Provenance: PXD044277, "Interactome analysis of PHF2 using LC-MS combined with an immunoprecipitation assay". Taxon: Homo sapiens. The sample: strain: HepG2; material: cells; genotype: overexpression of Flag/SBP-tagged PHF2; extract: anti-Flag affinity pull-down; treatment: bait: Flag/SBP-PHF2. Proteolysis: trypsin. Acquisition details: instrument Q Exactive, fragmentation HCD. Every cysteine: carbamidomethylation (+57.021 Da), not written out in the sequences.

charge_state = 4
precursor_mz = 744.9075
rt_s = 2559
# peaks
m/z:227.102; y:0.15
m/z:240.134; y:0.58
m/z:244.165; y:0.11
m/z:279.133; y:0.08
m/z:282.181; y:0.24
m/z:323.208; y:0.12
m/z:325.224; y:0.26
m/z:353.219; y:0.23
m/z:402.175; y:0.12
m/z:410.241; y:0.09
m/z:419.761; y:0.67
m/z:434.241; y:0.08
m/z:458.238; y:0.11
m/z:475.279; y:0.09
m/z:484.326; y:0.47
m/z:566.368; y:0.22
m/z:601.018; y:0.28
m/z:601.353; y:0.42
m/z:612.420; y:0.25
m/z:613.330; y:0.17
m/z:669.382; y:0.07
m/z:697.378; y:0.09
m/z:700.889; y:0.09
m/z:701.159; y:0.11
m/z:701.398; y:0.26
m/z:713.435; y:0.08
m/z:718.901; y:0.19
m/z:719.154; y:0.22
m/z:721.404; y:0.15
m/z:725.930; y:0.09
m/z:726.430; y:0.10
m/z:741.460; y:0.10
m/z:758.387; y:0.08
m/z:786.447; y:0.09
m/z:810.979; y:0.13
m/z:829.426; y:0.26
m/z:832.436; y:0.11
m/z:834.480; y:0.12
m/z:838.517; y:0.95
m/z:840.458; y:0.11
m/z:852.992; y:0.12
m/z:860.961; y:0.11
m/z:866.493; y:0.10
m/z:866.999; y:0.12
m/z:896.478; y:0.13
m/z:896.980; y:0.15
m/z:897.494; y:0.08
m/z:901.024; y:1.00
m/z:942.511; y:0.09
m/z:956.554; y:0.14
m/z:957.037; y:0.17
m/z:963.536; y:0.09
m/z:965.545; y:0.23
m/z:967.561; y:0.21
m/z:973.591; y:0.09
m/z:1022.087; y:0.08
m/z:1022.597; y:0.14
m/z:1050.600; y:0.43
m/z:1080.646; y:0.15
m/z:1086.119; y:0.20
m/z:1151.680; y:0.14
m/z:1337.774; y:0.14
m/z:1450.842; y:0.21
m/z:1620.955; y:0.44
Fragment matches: no ion series assigned
Assignment: no peptide assigned
Neutral mass: 2975.601 Da